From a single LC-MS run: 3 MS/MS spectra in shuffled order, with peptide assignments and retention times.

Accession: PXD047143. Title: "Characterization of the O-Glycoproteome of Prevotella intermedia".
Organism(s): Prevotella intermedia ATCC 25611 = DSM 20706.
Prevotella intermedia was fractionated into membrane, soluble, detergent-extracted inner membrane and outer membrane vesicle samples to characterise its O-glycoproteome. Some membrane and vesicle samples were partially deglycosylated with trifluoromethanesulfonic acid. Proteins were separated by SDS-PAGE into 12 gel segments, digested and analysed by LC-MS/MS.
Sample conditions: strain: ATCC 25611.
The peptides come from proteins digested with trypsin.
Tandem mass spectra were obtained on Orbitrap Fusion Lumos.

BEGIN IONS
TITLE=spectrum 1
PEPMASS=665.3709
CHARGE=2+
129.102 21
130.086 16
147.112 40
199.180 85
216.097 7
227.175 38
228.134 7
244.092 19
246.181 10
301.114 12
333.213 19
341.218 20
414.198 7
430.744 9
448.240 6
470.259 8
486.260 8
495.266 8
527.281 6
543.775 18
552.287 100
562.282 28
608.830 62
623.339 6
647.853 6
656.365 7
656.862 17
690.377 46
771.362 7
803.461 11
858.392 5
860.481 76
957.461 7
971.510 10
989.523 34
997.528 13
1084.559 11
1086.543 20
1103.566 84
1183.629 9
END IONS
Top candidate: LLNEGIKNN(deam)SVK 98%
Annotated peaks: y1-H2O at 129.102, y1-NH3 at 130.086, y1 at 147.112, a2 at 199.180, int NE-CO at 216.097, b2 at 227.175, int LN at 228.134, int NE at 244.092, y2 at 246.181, int NEG at 301.114, y3 at 333.213, b3 at 341.218, int LNEG at 414.198, y8^2 at 430.744, y4 at 448.240, b4 at 470.259, y9-H2O^2 at 486.260, y9^2 at 495.266, b5 at 527.281, y10-NH3^2 at 543.775, y10^2 at 552.287, y5 at 562.282, y11^2 at 608.830, b6-NH3 at 623.339, precursor-H2O^2 at 656.365, precursor-NH3^2 at 656.862, y6 at 690.377, y7 at 803.461, y8 at 860.481, y9-H2O at 971.510, y9 at 989.523, b9 at 997.528, b10 at 1084.559, y10-NH3 at 1086.543, y10 at 1103.566, b11 at 1183.629
Retention time: 25.2 min

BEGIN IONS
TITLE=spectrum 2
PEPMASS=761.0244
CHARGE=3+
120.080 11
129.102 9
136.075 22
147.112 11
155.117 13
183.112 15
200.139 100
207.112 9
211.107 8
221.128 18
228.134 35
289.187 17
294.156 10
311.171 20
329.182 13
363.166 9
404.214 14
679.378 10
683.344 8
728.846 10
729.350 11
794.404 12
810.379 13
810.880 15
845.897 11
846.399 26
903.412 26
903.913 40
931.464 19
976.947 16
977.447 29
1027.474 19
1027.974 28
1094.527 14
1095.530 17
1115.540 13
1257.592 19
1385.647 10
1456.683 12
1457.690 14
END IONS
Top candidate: NLTFN(deam)AYAQYYHDFKDAAK 98%
Annotated peaks: F immonium at 120.080, y1-H2O at 129.102, Y immonium at 136.075, y1 at 147.112, a2 at 200.139, b2-NH3 at 211.107, b2 at 228.134, y3 at 289.187, b3-H2O at 311.171, b3 at 329.182, int YAQ at 363.166, y4 at 404.214, y6 at 679.378, y12^2 at 728.846, y12^2 M+1 at 729.350, y7 at 794.404, y13^2 at 810.379, y13^2 M+1 at 810.880, y14^2 at 845.897, y15^2 at 903.412, y15^2 M+1 at 903.913, y8 at 931.464, y16^2 at 976.947, y16^2 M+1 at 977.447, y17^2 at 1027.474, y17^2 M+1 at 1027.974, y9 at 1094.527, y9 M+1 at 1095.530, y10 at 1257.592, y11 at 1385.647, y12 at 1456.683, y12 M+1 at 1457.690
Retention time: 41.2 min

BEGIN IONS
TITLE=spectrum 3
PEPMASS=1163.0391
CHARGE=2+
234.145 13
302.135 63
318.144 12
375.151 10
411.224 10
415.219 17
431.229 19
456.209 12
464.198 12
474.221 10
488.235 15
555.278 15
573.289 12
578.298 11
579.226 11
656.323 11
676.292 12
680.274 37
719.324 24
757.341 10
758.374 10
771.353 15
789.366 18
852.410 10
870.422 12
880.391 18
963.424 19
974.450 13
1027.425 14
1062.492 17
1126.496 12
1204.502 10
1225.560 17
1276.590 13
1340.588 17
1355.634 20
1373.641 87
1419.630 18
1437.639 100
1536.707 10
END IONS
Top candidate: SDVLGTTDVPN(deam)VVM(ox)TVTDDDSK 99%
Annotated peaks: y2 at 234.145, b3 at 302.135, int GTTD at 375.151, int VPN(deam)V at 411.224, b4 at 415.219, y4 at 464.198, b6-H2O at 555.278, b6 at 573.289, y5 at 579.226, b7-H2O at 656.323, y6 at 680.274, y13^2 at 719.324, b8-H2O at 771.353, b8 at 789.366, b9-H2O at 870.422, y8 at 880.391, y9-CH4SO at 963.424, y9 at 1027.425, y10-CH4SO at 1062.492, y10 at 1126.496, y11 at 1225.560, y12-CH4SO at 1276.590, y12 at 1340.588, y13-CH4SO at 1373.641, y13-H2O at 1419.630, y13 at 1437.639, y14 at 1536.707
Retention time: 46.3 min